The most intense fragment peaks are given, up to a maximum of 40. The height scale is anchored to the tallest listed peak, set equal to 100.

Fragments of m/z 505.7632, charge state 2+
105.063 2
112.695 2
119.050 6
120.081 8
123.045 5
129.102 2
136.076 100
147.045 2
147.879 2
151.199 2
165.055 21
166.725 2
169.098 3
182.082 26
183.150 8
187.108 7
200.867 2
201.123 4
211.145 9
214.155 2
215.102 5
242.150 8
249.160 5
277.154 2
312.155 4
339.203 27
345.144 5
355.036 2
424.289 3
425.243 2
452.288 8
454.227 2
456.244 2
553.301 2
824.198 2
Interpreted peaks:
mz,ion
136.076,immonium Y
182.082,y1
183.150,int. PI-CO
187.108,a2
211.145,int. PI
214.155,int. IQ-CO
215.102,b2
242.150,int. IQ
249.160,int. LY-CO
277.154,int. LY
312.155,b3
339.203,int. PIQ
345.144,y2
425.243,b4
452.288,int. PIQL
454.227,int. DPIQ
553.301,b5
Putative peptide: VDPIQLYY
Probability: 99%
Modifications: none; Elemental formula: C49H71N9O14; Precursor error: -0.2 ppm; Explained intensity: 76%; Bonds covered: 6 of 7; Protein match: Iron-sulfur cluster assembly protein SufD (sufD, O32165); Protein positions: 385-392; Taxon: Bacillus subtilis; Neutral mass: 1009.512 Da; Termini: one end was not made by the enzyme; Order taken from the database: V1-D2

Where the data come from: Sample: Bacillus subtilis subsp. subtilis str. 168. B. subtilis 168 cells crosslinked in cell with DSSO or untreated, lysed, native size-exclusion co-fractionation, trypsin digestion, C18 cleanup; label-free LC-MS/MS on Q Exactive HF with Ultimate 3000, 90 min gradient; MaxQuant peak lists. Recorded for this sample: strain: 168. Peptides were produced with trypsin as the protease.